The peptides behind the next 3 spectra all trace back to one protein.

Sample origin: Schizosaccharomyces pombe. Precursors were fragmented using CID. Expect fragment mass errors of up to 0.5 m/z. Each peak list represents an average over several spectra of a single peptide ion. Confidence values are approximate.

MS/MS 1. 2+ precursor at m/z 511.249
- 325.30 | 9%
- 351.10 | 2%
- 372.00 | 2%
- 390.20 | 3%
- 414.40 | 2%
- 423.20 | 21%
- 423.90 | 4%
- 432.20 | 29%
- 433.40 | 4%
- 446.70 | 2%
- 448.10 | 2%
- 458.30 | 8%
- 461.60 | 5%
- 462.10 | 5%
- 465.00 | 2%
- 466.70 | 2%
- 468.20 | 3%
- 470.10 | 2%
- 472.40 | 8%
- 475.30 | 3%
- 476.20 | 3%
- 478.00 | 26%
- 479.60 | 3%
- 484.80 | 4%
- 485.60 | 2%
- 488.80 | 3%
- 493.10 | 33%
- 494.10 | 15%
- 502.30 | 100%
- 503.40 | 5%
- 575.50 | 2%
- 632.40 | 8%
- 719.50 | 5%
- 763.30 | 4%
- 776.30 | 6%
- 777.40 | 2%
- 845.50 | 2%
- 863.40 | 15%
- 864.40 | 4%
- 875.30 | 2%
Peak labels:
y5	575.50
y6	632.40
y7	719.50
y8	776.30
y9	863.40
y9²⁺	432.20
b5	390.20
b10	875.30
y9-H2O	845.50
y9-H2O²⁺	423.20
precursor-H2O²⁺	502.30
y8+i	777.40
y9+i	864.40
Ranking:
* SASGSGNSNLK (prob. 0.99)

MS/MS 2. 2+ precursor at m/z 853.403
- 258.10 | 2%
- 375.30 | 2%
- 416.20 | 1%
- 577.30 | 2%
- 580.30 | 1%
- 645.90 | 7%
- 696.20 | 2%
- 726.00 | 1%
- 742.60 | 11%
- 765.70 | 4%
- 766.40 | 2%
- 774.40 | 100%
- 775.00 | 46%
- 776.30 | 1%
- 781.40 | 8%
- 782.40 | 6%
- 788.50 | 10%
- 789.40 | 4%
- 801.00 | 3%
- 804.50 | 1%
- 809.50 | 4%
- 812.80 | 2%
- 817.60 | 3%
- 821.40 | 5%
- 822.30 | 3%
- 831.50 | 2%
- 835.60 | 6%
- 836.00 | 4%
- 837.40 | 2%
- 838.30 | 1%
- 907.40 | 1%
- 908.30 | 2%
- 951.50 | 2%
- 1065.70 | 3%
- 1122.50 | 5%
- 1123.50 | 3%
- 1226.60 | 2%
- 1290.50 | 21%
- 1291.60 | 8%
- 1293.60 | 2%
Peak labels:
y3	375.30
y5	577.30
y7	781.40
y9	951.50
y10	1065.70
y11	1122.50
y13	1290.50
y13²⁺	645.90
y15²⁺	774.40
y16-H2O²⁺	801.00
b10-H2O	907.40
y11+i	1123.50
y13+i	1291.60
Ranking:
* SAPC(+57.02)PAGNVAGM(+15.99)TTSLR (prob. 0.99)

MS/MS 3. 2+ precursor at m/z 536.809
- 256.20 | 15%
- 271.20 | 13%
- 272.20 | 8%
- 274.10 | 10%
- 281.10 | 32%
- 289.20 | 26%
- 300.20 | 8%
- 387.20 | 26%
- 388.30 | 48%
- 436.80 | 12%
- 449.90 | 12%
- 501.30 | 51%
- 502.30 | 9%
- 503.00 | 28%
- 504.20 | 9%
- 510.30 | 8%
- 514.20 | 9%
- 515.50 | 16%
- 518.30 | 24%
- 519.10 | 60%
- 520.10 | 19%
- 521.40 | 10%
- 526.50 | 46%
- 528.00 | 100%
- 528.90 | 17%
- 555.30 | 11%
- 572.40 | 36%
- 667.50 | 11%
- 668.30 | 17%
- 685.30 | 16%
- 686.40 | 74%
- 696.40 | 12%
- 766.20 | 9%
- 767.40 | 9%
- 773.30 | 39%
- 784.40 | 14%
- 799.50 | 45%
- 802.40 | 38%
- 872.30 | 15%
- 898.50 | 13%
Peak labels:
y2	289.20
y3	388.30
y5	572.40
y6	686.40
y7	799.50
y8²⁺	449.90
b3	274.10
b4	387.20
b7	685.30
b8	784.40
y2-H2O	271.20
b3-H2O	256.20
y4 or b5	501.30
b6-NH3 or y5-NH3	555.30
b9 or y8	898.50
precursor-H2O²⁺	528.00
Ranking:
* SSVINALVNR (prob. 0.99)

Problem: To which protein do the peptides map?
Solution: GTPase grn1 (grn1, O74791).

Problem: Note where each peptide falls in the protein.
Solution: SASGSGNSNLK (230-240), SSVINALVNR (283-292), SAPCPAGNVAGMTTSLR (298-314).

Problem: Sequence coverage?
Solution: That is 38 of 470 residues, so 8%.